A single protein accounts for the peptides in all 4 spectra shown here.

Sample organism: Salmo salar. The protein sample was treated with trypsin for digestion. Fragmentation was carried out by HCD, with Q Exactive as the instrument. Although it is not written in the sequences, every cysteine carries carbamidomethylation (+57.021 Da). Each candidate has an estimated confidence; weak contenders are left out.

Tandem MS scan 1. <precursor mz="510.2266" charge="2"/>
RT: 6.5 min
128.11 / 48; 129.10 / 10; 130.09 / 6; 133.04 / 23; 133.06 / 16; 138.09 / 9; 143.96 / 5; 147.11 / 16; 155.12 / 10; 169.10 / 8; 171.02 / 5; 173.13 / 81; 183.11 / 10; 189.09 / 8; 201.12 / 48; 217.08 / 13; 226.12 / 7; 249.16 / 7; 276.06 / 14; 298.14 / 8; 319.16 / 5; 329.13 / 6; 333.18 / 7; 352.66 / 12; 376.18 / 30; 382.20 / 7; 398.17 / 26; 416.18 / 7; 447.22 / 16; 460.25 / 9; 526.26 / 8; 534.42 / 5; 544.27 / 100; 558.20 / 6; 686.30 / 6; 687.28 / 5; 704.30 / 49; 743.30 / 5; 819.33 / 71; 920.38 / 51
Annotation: 129.10 y1-H2O, 130.09 y1-NH3, 133.04 imm. C(cam), 147.11 y1, 169.10 int. PA, 173.13 a2, 183.11 b2-H2O, 189.09 int. TD-CO, 201.12 b2, 217.08 int. TD, 226.12 int. PAG, 276.06 int. DC, 298.14 b3-H2O, 319.16 y3, 329.13 int. CPA, 352.66 y7²⁺, 376.18 y4, 398.17 int. PAGGD, 447.22 y5, 526.26 y6-H2O, 544.27 y6, 686.30 y7-H2O, 687.28 y7-NH3, 704.30 y7, 819.33 y8, 920.38 y9
Top candidate: VTDCPAGGDK (almost certain, 99%)

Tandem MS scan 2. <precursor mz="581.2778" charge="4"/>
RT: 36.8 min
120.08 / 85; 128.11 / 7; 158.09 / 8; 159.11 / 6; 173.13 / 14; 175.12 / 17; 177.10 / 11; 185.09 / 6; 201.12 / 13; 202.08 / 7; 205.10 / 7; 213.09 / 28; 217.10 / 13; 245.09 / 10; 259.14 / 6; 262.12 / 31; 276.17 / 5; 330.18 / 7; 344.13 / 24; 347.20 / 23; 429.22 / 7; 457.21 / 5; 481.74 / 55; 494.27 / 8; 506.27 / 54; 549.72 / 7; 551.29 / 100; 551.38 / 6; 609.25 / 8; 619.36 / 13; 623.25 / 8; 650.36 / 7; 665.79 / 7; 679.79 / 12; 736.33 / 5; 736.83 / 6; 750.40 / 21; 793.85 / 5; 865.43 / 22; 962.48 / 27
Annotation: 120.08 imm. F, 158.09 y1-NH3, 175.12 y1, 177.10 int. GF-CO, 202.08 int. NS, 205.10 int. GF, 245.09 b2-NH3, 259.14 y2-NH3, 262.12 b2, 276.17 y2, 330.18 y3-NH3, 347.20 y3, 494.27 y4, 549.72 b10²⁺, 551.29 y5, 623.25 b11²⁺, 650.36 y6, 679.79 b12²⁺, 736.33 b13²⁺, 736.83 b13²⁺ M+1
Top candidate: FNADSDSSHHFILNSVGFATR (almost certain, 99%)
Likely also present: VTPDMLPSFR [z=2] - 201.12 b2, 506.27 y4, 619.36 y5, 750.40 y6, 865.43 y7, 962.48 y8

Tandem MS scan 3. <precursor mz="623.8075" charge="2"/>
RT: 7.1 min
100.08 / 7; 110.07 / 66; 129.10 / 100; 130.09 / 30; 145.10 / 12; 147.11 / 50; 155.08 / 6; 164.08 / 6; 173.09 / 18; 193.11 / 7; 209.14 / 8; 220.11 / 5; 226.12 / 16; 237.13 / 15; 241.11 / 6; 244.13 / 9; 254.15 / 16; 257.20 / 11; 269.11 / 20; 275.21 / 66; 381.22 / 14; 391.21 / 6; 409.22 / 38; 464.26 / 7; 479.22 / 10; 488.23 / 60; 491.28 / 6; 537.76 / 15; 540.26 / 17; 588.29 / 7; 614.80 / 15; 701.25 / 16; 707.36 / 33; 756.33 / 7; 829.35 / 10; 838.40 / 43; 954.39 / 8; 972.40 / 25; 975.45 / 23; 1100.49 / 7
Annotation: 110.07 imm. H, 129.10 y1-H2O, 130.09 y1-NH3, 145.10 a2, 147.11 y1, 155.08 b2-H2O, 173.09 b2, 209.14 int. VH-CO, 237.13 int. VH, 241.11 int. HM-CO, 244.13 int. DK, 254.15 b3-H2O, 257.20 y2-H2O, 269.11 int. HM, 275.21 y2, 381.22 a4, 391.21 b4-H2O, 409.22 b4, 479.22 y8-H2O²⁺, 488.23 y8²⁺, 491.28 y4, 537.76 y9²⁺, 540.26 b5, 588.29 y10²⁺, 614.80 parent-H2O²⁺, 707.36 y6, 756.33 b7, 838.40 y7, 954.39 b9-H2O, 972.40 b9, 975.45 y8, 1100.49 b10
Top candidate: ATVHMSETDKK (almost certain, 99%)

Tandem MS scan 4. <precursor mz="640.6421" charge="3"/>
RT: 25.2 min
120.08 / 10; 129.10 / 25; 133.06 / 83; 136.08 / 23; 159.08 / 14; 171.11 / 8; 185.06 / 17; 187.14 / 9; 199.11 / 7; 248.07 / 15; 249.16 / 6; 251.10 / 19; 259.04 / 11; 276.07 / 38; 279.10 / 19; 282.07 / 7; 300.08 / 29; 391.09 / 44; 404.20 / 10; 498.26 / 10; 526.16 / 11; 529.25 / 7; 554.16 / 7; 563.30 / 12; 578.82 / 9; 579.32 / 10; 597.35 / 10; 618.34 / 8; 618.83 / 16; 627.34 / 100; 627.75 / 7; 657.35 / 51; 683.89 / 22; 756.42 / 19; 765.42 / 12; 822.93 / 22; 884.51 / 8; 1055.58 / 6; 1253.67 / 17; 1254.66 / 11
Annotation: 129.10 y1-H2O, 136.08 imm. Y, 159.08 int. TG, 171.11 int. PT-CO, 199.11 int. PT, 248.07 a2, 251.10 int. DY-CO, 276.07 b2, 279.10 int. DY, 391.09 b3, 404.20 y3, 498.26 int. PTGNK, 526.16 a4, 554.16 b4, 578.82 y10²⁺, 579.32 y10²⁺ M+1, 618.34 y11-H2O²⁺, 618.83 y11-NH3²⁺, 627.34 y11²⁺, 657.35 y5, 683.89 y12²⁺, 756.42 y6, 765.42 y13²⁺, 822.93 y14²⁺, 884.51 y7, 1055.58 y9, 1253.67 y11
Top candidate: DCDYLPTGNKVPRPCK (almost certain, 99%)

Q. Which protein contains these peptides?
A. Kininogen (LOC106584303, A0A1S3PBB7).

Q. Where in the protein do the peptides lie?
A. VTDCPAGGDK (88-97), DCDYLPTGNKVPRPCK (101-116), ATVHMSETDKK (117-127), FNADSDSSHHFILNSVGFATR (172-192).

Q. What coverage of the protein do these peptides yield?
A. 58 of the 375 residues, or 15%.